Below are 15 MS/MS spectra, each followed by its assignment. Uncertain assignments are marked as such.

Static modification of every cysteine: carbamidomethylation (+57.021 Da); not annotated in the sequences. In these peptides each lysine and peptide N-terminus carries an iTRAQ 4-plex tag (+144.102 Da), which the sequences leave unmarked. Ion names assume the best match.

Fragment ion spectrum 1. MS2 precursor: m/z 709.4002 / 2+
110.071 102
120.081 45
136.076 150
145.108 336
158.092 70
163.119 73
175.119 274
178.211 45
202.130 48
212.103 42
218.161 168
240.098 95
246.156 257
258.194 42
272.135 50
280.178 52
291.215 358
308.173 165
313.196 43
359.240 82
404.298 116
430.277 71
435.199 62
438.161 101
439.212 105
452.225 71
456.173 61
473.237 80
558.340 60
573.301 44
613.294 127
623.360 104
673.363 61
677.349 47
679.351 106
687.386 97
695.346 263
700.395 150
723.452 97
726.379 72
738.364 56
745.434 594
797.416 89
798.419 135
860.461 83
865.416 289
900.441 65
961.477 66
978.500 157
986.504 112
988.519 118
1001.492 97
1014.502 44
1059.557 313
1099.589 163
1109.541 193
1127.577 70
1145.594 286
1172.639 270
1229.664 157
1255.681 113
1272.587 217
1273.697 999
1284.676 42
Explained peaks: Y immonium = 136.076 | cleaved tag = 145.108 | a1 = 218.161 | b1 = 246.156 | y1 = 291.215 | b2 = 359.240 | y2 = 404.298 | b3 = 430.277 | b4 = 558.340 | b5 = 695.346 | precursor-H2O++ = 700.395 | y5 = 723.452 | y6 = 860.461 | a8 = 986.504 | y7 = 988.519 | b8 = 1014.502 | y8 = 1059.557 | a9 = 1099.589 | b9 = 1127.577 | y9 = 1172.639
Leading candidate: TIAQDYGVLK with a sodium ion in place of a proton (+21.982 Da); the site is not settled
Posterior probability: 0.90
Could also be: nothing close
Source protein: Peroxiredoxin-1 (Prdx1, P35700)

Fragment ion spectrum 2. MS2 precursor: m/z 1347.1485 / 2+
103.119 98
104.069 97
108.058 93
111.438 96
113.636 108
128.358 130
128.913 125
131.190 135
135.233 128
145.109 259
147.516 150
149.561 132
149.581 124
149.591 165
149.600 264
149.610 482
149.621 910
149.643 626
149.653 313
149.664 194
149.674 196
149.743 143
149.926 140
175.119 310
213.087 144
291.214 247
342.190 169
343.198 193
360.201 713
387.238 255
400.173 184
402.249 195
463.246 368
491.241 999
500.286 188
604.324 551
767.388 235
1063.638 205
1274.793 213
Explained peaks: cleaved tag = 145.109 | y1 = 175.119 | b2-H2O = 342.190 | b2 = 360.201 | a3 = 463.246 | b3 = 491.241 | y4 = 500.286 | b4 = 604.324 | b5 = 767.388
Leading candidate: SQMIYEIIDNSQGFYVCPVER at M+1
Posterior probability: 0.90
Could also be: nothing close
Formula: C116[13C]3H182N29[15N]O37S2
Source protein: Phosphoserine aminotransferase (Psat1, Q99K85)

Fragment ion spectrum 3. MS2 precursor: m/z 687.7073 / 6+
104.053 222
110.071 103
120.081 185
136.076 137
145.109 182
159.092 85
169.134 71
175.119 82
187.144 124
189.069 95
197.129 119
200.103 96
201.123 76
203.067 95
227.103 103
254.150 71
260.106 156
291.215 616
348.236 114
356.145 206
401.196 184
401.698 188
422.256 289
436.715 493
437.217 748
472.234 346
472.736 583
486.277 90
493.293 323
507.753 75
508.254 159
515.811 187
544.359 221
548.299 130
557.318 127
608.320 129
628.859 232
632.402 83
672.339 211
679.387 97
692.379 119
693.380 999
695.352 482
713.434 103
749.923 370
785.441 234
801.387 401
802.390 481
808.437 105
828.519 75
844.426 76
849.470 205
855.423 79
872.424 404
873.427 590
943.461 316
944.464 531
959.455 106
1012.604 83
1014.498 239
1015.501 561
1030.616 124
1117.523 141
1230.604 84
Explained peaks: M immonium = 104.053 | cleaved tag = 145.109 | y1 = 291.215 | internal-PEE = 356.145 | y2 = 422.256 | y3 = 493.293 | b7++ = 515.811 | y4 = 608.320 | b9++ = 628.859 | b3 = 632.402 | b10++ = 693.380 | y5 = 695.352 | b11++ = 749.923 | b12++ = 785.441 | y6 = 808.437 | b5 = 828.519 | b13++ = 849.470 | b7-H2O = 1012.604 | b7 = 1030.616
Leading candidate: QSKPVTTPEEIAQVATISAN(+0.98)GDKDIGNIISDAMK at M+2
Posterior probability: 0.60
Could also be: QSKPVTTPEEIAQVATISANGDKDIGNIISDAMK at M+3 0.15; QSKPVTTPEEIAQVATISANGDKDIGN(+0.98)IISDAMK at M+2 0.10
Source protein: 60 kDa heat shock protein, mitochondrial (Hspd1, P63038)

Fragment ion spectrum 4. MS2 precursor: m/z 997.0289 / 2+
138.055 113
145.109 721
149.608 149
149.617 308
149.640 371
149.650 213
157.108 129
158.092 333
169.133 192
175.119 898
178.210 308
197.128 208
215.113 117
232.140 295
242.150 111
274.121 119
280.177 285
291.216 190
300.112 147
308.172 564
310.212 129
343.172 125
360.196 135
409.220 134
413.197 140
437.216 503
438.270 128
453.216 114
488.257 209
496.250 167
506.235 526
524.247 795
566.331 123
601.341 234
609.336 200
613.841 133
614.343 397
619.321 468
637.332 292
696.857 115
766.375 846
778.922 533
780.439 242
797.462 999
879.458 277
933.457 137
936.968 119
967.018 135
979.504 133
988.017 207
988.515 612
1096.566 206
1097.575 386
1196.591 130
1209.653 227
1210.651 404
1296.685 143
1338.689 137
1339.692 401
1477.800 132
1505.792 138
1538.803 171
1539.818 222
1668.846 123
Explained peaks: cleaved tag = 145.109 | y1-H2O = 157.108 | y1-NH3 = 158.092 | internal-PV-CO = 169.133 | y1 = 175.119 | internal-PV = 197.128 | y2-NH3 = 215.113 | y2 = 232.140 | internal-LQ = 242.150 | internal-LC = 274.121 | a1 = 280.177 | b1 = 308.172 | internal-PVL = 310.212 | y3-NH3 = 343.172 | y3 = 360.196 | a2 = 409.220 | b2 = 437.216 | internal-PVLQ = 438.270 | y4 = 488.257 | a3 = 496.250 | b3-H2O = 506.235 | b3 = 524.247 | internal-PVLQQ = 566.331 | y5 = 601.341 | a4 = 609.336 | y10++ = 613.841 | y10++ M+1 = 614.343 | b4-H2O = 619.321 | b4 = 637.332 | b5 = 766.375 | y7-NH3 = 780.439 | y7 = 797.462 | b6 = 879.458 | precursor-NH3++ = 988.017 | precursor-NH3++ M+1 = 988.515 | y9-NH3 = 1096.566 | y9-NH3 M+1 = 1097.575 | y10-NH3 = 1209.653 | y10-NH3 M+1 = 1210.651 | y11-NH3 = 1338.689 | y11-NH3 M+1 = 1339.692 | y13-NH3 = 1538.803 | y13-NH3 M+1 = 1539.818
Leading candidate: YESLELCRPVLQQGR at M+1
Posterior probability: 0.99
Could also be: nothing close
Formula: C83[13C]3H142N25[15N]O26S

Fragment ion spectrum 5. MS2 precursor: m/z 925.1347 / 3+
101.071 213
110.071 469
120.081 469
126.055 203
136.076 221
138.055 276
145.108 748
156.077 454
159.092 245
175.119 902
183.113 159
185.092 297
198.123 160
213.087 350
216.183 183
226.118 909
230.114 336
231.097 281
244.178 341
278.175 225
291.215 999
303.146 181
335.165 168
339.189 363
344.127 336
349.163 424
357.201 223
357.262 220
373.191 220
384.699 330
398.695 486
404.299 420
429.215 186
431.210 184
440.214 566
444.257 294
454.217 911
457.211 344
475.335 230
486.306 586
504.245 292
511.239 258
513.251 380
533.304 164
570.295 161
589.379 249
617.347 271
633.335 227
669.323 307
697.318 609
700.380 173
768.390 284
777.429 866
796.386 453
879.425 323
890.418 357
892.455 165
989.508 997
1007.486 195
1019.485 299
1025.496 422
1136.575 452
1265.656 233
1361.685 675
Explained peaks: Q immonium = 101.071 | H immonium = 110.071 | F immonium = 120.081 | cleaved tag = 145.108 | W immonium = 159.092 | y1 = 175.119 | internal-PD-CO = 185.092 | internal-PQ-CO = 198.123 | internal-PD = 213.087 | internal-PQ = 226.118 | internal-TQ = 230.114 | b2 = 339.189 | internal-PDM = 344.127 | b5++ = 349.163 | b6++ = 398.695 | b7-H2O++ = 440.214 | b3 = 454.217 | internal-PDMI = 457.211 | b8-H2O++ = 504.245 | b4 = 511.239 | b8++ = 513.251 | y5 = 533.304 | internal-PDMIL = 570.295 | a5 = 669.323 | b5 = 697.318 | a6 = 768.390 | y7 = 777.429 | b6 = 796.386 | b7-H2O = 879.425 | y8 = 892.455 | y9 = 989.508 | b8-H2O = 1007.486 | b8 = 1025.496 | y10 = 1136.575 | y12 = 1361.685
Leading candidate: GHN(+0.98)GWVTQIATTPQFPDMILSASR at M+1
Posterior probability: 0.90
Could also be: nothing close
Formula: C120[13C]3H190N33[15N]O37S
Source protein: Small ribosomal subunit protein RACK1 (Rack1, P68040)

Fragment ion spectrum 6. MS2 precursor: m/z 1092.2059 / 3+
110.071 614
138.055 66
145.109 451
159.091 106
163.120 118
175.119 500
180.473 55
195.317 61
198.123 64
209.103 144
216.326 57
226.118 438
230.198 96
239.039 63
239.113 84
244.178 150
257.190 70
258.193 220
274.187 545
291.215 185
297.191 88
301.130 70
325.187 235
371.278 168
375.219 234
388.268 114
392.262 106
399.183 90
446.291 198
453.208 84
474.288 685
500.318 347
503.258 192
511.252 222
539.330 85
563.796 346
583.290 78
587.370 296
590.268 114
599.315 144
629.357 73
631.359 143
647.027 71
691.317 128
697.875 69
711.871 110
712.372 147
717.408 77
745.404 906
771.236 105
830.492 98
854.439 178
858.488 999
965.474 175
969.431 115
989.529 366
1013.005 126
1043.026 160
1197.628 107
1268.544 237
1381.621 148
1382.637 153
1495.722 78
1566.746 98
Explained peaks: H immonium = 110.071 | cleaved tag = 145.109 | y1 = 175.119 | internal-PQ-CO = 198.123 | internal-HA = 209.103 | internal-PQ = 226.118 | a1 = 230.198 | internal-TH = 239.113 | b1 = 258.193 | internal-HY = 301.130 | internal-PQV = 325.187 | b2 = 371.278 | y3 = 453.208 | b3 = 500.318 | internal-PQVAD = 511.252 | b8++ = 563.796 | y4 = 590.268 | b9++ = 599.315 | b4 = 631.359 | y5 = 691.317 | b11++ = 711.871 | b11++ M+1 = 712.372 | a5 = 717.408 | b5 = 745.404 | a6 = 830.492 | b14++ = 854.439 | b6 = 858.488 | y7 = 969.431 | b7 = 989.529 | b9 = 1197.628 | y10 = 1268.544 | y11 = 1381.621
Leading candidate: LLEMNLMHAPQVADAILGNQMFTHYDR at M+2
Posterior probability: 0.55
Could also be: LLEMNLMHAPQVADAILGNQ(+0.98)MFTHYDR at M+1 0.25; LLEMNLMHAPQVADAILGN(+0.98)QMFTHYDR at M+1 0.20

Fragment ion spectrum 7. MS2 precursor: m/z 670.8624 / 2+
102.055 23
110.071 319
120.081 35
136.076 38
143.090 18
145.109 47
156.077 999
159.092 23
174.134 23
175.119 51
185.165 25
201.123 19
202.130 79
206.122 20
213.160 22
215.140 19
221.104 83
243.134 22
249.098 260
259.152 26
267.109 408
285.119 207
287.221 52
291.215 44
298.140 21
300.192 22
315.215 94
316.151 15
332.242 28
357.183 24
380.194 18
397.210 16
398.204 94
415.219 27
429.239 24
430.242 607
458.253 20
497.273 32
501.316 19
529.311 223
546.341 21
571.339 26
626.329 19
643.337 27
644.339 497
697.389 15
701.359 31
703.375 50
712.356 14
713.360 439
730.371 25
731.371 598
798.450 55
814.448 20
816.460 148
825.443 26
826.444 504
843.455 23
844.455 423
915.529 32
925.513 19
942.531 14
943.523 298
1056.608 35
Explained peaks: E immonium = 102.055 | H immonium = 110.071 | cleaved tag = 145.109 | y1 = 156.077 | a1 = 174.134 | internal-LV-CO = 185.165 | internal-SL = 201.123 | b1 = 202.130 | internal-LV = 213.160 | internal-IE-CO = 215.140 | internal-IE = 243.134 | y2-H2O = 267.109 | y2 = 285.119 | a2 = 287.221 | internal-DSL-H2O = 298.140 | internal-SLV = 300.192 | b2 = 315.215 | internal-DSL = 316.151 | y3-H2O = 380.194 | y3 = 398.204 | internal-VDSL = 415.219 | b3 = 430.242 | y4 = 497.273 | a4 = 501.316 | b4 = 529.311 | b5-H2O = 626.329 | b5 = 644.339 | y6 = 697.389 | a6 = 703.375 | b6-H2O = 713.360 | b6 = 731.371 | a7 = 816.460 | b7-H2O = 826.444 | b7 = 844.455 | a8 = 915.529 | b8-H2O = 925.513 | b8 = 943.523 | b9 = 1056.608
Leading candidate: GLDVDSLVIEH
Posterior probability: 0.99
Could also be: nothing close
Formula: C56[13C]3H97N14[15N]O20
Source protein: Large ribosomal subunit protein uL22 (Rpl17, Q9CPR4)

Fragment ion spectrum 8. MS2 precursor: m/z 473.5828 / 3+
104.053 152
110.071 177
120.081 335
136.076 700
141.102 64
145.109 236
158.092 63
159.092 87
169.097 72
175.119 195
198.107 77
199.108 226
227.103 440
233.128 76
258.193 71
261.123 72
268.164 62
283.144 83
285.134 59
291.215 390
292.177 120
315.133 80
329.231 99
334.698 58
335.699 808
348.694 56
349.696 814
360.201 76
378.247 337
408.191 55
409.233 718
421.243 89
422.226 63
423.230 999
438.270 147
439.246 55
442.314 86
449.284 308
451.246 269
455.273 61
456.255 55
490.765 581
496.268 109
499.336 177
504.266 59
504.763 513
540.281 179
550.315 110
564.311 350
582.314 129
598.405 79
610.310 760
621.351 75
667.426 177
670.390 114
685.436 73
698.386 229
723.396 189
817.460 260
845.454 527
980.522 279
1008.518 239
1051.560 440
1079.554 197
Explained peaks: M immonium = 104.053 | F immonium = 120.081 | cleaved tag = 145.109 | y1 = 291.215 | b1 = 292.177 | y2 = 378.247 | b2 = 439.246 | y3 = 449.284 | b3 = 496.268 | y4 = 564.311 | a4 = 582.314 | b4 = 610.310 | b5 = 723.396
Leading candidate: FFGNLMDASK at M+1
Posterior probability: 0.99
Could also be: nothing close
Formula: C59[13C]6H100N14[15N]2O17S
Source protein: Phosphoglucomutase-1 (Pgm1, Q9D0F9)

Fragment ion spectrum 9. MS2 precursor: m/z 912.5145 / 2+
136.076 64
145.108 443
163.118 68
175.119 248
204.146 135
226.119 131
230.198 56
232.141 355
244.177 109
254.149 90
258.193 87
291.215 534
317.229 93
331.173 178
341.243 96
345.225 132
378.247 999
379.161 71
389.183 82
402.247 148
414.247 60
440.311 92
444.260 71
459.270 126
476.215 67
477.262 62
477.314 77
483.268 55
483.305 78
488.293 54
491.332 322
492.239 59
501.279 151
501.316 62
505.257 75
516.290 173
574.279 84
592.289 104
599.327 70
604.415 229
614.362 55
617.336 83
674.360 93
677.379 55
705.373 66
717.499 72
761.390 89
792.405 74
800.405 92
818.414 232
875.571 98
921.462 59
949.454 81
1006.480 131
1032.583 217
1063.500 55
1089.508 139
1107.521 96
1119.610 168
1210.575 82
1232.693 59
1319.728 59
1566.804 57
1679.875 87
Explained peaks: cleaved tag = 145.108 | a1 = 204.146 | b1 = 232.141 | y1 = 291.215 | a2 = 317.229 | b2 = 345.225 | y2 = 378.247 | b3 = 402.247 | b4 = 459.270 | a5 = 488.293 | y3 = 491.332 | b5 = 516.290 | b6-H2O = 599.327 | y4 = 604.415 | b6 = 617.336 | b7 = 674.360 | y5 = 717.499 | b8 = 761.390 | b9-H2O = 800.405 | b9 = 818.414 | y7 = 875.571 | a10 = 921.462 | b10 = 949.454 | b11 = 1006.480 | b12-H2O = 1089.508 | b12 = 1107.521
Leading candidate: SLGGGTGSGMGTLLISK
Posterior probability: 0.99
Could also be: nothing close
Formula: C72[13C]6H138N20[15N]2O25S

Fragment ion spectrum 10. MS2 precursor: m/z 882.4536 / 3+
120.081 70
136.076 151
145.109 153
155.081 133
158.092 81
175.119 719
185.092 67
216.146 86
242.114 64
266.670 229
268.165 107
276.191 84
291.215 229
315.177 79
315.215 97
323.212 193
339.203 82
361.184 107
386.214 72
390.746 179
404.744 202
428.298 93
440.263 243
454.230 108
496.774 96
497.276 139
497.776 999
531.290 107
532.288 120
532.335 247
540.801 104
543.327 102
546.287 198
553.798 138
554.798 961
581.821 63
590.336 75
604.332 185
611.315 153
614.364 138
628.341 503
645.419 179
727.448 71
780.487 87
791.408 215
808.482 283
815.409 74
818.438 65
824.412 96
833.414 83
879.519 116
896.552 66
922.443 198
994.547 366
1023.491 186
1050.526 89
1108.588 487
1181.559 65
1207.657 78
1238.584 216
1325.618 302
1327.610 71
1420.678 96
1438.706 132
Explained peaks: Y immonium = 136.076 | cleaved tag = 145.109 | internal-PG = 155.081 | y1-NH3 = 158.092 | y1 = 175.119 | b2++ = 266.670 | internal-PGI = 268.165 | b3++ = 323.212 | internal-PGIA = 339.203 | y3 = 361.184 | b4++ = 404.744 | b5++ = 440.263 | internal-PGIAD = 454.230 | b6++ = 497.776 | y5 = 531.290 | b2 = 532.335 | b7-NH3++ = 546.287 | b7++ = 554.798 | b8++ = 604.332 | y6-NH3 = 611.315 | y6 = 628.341 | b3 = 645.419 | a4 = 780.487 | y7 = 791.408 | b4 = 808.482 | b5 = 879.519 | y8 = 922.443 | b6 = 994.547 | y9 = 1023.491 | b7 = 1108.588 | y11 = 1181.559 | b8 = 1207.657 | y12 = 1238.584 | y13 = 1325.618 | y14-H2O = 1420.678 | y14 = 1438.706
Leading candidate: KDLYAN(+0.98)NVLSGGTTMYPGIADR
Posterior probability: 0.98
Could also be: nothing close
Formula: C110[13C]6H185N29[15N]2O37S

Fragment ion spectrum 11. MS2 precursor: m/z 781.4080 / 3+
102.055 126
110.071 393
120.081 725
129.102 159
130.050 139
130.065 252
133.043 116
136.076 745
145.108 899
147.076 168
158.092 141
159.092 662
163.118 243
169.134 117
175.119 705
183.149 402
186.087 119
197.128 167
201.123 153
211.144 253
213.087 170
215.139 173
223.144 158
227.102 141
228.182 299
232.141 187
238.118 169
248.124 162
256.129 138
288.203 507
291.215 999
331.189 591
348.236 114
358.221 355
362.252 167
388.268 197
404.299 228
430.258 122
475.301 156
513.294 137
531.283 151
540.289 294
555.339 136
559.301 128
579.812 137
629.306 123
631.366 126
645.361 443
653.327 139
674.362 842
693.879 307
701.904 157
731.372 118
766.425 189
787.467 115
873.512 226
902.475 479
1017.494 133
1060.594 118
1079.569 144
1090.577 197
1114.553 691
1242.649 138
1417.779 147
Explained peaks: E immonium = 102.055 | F immonium = 120.081 | Y immonium = 136.076 | cleaved tag = 145.108 | y1-NH3 = 158.092 | W immonium = 159.092 | y1 = 175.119 | y2 = 288.203 | b1 = 331.189 | b2 = 430.258 | b3-H2O = 513.294 | y5 = 674.362 | y10++ = 693.879 | y7 = 902.475 | y8 = 1017.494 | y9 = 1114.553
Leading candidate: WVTYFN(+0.98)KPDIDAWELR
Posterior probability: 0.80
Could also be: WVTYFNKPDIDAWELR at M+1 0.15
Source protein: Cytochrome c oxidase subunit 5A, mitochondrial (Cox5a, P12787)

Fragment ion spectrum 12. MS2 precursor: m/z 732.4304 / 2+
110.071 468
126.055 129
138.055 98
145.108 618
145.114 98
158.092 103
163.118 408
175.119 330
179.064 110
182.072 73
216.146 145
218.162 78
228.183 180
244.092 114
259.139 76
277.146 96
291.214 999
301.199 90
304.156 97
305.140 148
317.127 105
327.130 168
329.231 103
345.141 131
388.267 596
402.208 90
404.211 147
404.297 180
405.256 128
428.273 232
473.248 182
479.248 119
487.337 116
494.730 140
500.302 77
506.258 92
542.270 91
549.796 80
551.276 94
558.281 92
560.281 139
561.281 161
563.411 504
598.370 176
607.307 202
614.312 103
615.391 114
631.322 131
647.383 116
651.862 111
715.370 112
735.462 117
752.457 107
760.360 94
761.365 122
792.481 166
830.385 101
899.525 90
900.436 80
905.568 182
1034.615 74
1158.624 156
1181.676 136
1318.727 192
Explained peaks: H immonium = 110.071 | cleaved tag = 145.108 | y1 = 291.214 | b3 = 558.281 | y2 = 563.411 | y4 = 735.462 | y5 = 792.481 | b7 = 900.436 | y6 = 905.568 | y7 = 1034.615 | y8 = 1181.676
Leading candidate: HFELGGDKK at M+1
Posterior probability: 0.90
Could also be: nothing close
Formula: C58[13C]9H107N16[15N]3O17

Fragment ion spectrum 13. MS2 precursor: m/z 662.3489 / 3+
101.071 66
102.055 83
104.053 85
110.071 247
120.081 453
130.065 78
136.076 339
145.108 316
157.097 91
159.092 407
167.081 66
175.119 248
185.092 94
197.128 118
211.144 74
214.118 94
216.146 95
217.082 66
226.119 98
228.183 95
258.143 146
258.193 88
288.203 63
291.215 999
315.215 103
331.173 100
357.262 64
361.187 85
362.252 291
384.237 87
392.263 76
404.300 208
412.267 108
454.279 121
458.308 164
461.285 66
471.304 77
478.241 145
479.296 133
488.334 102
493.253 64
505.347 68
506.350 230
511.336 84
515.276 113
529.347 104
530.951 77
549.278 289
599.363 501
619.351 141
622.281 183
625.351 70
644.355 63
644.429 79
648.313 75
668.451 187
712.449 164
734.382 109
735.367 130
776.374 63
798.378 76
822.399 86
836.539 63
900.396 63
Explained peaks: Q immonium = 101.071 | E immonium = 102.055 | M immonium = 104.053 | cleaved tag = 145.108 | y1 = 291.215 | b2 = 357.262 | y2 = 392.263 | b3-NH3 = 454.279 | y3-H2O = 461.285 | b3 = 471.304 | y3 = 479.296 | b4 = 599.363 | y5-CH4SO = 619.351 | b5 = 712.449 | y6-CH4SO = 734.382 | y6 = 798.378
Leading candidate: VINQILTEMDGM(+15.99)STK at M+1
Posterior probability: 0.90
Could also be: VINQILTEM(+15.99)DGMSTK at M+1 0.05
Formula: C78[13C]6H146N20[15N]2O28S2
Source protein: Transitional endoplasmic reticulum ATPase (Vcp, Q01853)

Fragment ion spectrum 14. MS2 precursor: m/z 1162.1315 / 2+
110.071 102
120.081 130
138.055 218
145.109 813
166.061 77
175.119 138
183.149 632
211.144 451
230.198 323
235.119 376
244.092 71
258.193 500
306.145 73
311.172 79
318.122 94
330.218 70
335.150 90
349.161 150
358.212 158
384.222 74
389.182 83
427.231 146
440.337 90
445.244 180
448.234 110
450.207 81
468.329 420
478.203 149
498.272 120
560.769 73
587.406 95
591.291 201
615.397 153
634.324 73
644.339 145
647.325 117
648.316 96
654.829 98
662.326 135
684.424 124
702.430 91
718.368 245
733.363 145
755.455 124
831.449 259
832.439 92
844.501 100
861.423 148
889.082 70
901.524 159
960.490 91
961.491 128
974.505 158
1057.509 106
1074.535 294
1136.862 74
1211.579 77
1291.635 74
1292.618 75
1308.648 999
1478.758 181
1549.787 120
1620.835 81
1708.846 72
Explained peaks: H immonium = 110.071 | F immonium = 120.081 | cleaved tag = 145.109 | y1 = 175.119 | internal-PI-CO = 183.149 | internal-PI = 211.144 | a1 = 230.198 | internal-PH = 235.119 | internal-NE = 244.092 | b1 = 258.193 | internal-FSA = 306.145 | y2-NH3 = 318.122 | y2 = 335.150 | internal-PHN = 349.161 | internal-PIF = 358.212 | internal-IAAQ = 384.222 | a3 = 440.337 | internal-PIFS = 445.244 | y3 = 448.234 | b3 = 468.329 | internal-PHNE = 478.203 | a4 = 587.406 | internal-PHNEI = 591.291 | b4 = 615.397 | y5 = 647.325 | y11++ = 654.829 | internal-PHNEIA = 662.326 | b5-H2O = 684.424 | b5 = 702.430 | y6 = 718.368 | b6-H2O = 755.455 | y7 = 831.449 | b7 = 844.501 | b8 = 901.524 | y8 = 960.490 | y8 M+1 = 961.491 | y9-NH3 = 1057.509 | y9 = 1074.535 | y11 = 1308.648 | y13 = 1478.758 | y14 = 1549.787 | y15 = 1620.835
Leading candidate: IPIFSAAGLPHNEIAAQICR at M+1
Posterior probability: 0.99
Could also be: nothing close
Formula: C101[13C]3H168N29[15N]O28S

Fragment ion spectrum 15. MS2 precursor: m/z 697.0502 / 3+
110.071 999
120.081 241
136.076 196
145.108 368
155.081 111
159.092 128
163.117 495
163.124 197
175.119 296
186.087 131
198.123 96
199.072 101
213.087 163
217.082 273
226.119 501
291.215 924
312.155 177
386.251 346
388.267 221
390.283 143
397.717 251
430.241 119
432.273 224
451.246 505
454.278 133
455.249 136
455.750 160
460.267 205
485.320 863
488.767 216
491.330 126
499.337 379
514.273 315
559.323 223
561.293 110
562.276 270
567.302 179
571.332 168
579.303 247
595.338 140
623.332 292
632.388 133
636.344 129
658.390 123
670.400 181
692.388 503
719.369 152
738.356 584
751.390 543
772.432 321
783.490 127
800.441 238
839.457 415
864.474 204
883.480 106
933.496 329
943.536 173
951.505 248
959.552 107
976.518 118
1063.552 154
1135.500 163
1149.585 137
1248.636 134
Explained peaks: H immonium = 110.071 | F immonium = 120.081 | cleaved tag = 145.108 | y1 = 291.215 | y2 = 390.283 | b7++ = 455.249 | b7++ M+1 = 455.750 | y3 = 491.330 | b4 = 559.323 | b5 = 658.390 | b6 = 772.432 | y7 = 959.552
Leading candidate: VSLDVNHFAPEELTVK at M+3
Posterior probability: 0.85
Could also be: nothing close
Formula: C89[13C]6H152N22[15N]2O28
Source protein: Heat shock protein beta-1 (Hspb1, P14602)

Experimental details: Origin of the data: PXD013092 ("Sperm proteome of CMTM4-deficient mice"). The biological material was derived from Mus musculus. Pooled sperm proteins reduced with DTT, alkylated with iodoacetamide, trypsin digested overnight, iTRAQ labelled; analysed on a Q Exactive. Sample conditions: material: sperm; itraq mix: Cmtm4 knockout and wild type. The peptides result from digestion with trypsin. The spectra were recorded on Q Exactive.